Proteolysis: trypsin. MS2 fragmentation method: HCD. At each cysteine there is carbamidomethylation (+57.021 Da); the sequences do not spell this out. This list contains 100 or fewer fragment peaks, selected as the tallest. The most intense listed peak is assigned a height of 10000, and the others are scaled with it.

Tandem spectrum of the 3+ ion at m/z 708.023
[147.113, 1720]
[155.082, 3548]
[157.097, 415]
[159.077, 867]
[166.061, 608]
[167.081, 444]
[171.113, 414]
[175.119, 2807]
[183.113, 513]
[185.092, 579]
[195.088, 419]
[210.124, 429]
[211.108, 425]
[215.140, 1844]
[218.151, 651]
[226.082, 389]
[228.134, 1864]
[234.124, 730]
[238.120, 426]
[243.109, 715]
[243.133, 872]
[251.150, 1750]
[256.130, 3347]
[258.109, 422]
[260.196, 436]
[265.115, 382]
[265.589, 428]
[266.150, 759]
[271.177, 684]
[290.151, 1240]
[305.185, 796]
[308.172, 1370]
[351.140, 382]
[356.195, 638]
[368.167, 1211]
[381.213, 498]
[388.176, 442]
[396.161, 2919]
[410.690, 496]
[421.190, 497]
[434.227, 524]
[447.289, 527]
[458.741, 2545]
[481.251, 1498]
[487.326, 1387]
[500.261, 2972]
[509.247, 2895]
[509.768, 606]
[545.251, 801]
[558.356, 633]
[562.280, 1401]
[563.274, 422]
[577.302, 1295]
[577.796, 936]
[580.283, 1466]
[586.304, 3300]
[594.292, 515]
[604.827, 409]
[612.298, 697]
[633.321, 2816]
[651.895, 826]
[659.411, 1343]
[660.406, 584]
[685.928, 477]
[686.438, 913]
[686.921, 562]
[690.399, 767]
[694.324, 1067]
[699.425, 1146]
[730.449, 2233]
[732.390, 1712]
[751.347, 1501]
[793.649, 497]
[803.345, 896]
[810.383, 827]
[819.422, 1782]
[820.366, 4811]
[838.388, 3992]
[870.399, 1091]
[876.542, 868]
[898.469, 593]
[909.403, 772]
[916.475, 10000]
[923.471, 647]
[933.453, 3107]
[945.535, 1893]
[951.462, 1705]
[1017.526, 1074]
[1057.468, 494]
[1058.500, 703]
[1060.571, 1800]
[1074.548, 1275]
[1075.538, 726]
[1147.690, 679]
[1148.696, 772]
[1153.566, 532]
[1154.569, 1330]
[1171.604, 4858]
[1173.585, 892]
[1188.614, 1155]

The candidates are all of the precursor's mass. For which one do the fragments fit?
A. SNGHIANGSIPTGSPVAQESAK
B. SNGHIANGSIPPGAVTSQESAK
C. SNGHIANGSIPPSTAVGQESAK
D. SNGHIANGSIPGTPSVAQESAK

Final answer: D, SNGHIANGSIPGTPSVAQESAK. In terms of matched b and y ions, the counts are 19 for A, 15 for B, 15 for C and 21 for D.

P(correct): 0.99
Assigned peaks: 916.48 [y(9)] | 1171.60 [y(12)] | 820.37 [b(9)-H2O] | 838.39 [b(9)] | 155.08 [PG internal] | 256.13 [PGT internal] | 586.30 [y(12)²⁺] | 933.45 [b(10)-H2O] | 500.26 [y(10)-H2O²⁺] | 396.16 [b(4)] | 509.25 [b(5)] | 633.32 [y(6)] | 458.74 [y(9)²⁺] | 819.42 [y(8)] | 251.15 [HI internal] | 147.11 [y(1)] | 732.39 [y(7)] | 951.46 [b(10)] | 751.35 [b(8)] | 481.25 [a(5)] | 580.28 [b(6)] | 562.28 [y(5)] | 308.17 [GHI internal] | 1154.57 [y(12)-NH3] | 577.30 [y(12)-H2O²⁺] | 1074.55 [y(11)] | 368.17 [a(4)] | 1017.53 [y(10)] | 694.32 [b(7)] | 577.80 [y(12)-NH3²⁺] | 159.08 [GT internal] | 810.38 [a(9)] | 545.25 [y(5)-NH3] | 305.19 [y(3)] | 243.11 [ANG internal] | 612.30 [PSVAQE internal] | 218.15 [y(2)] | 923.47 [y(19)-H2O²⁺] | 898.47 [y(9)-H2O] | 185.09 [PS internal] | 1153.57 [y(12)-H2O] | 434.23 [y(4)] | 410.69 [b(9)-H2O²⁺] | 167.08 [PS-H2O internal] | 238.12 [PGT-H2O internal] | 258.11 [QE internal] | 195.09 [GH internal] | 157.10 [PS-CO internal] | 171.11 [VA internal]
Looks chimeric with: LNQDSQATAGGILK [z=2] - 228.13 [b(2)] | 260.20 [y(2)] | 356.20 [b(3)] | 487.33 [y(5)] | 659.41 [y(7)] | 730.45 [y(8)] | 945.54 [y(10)] | 1060.57 [y(11)]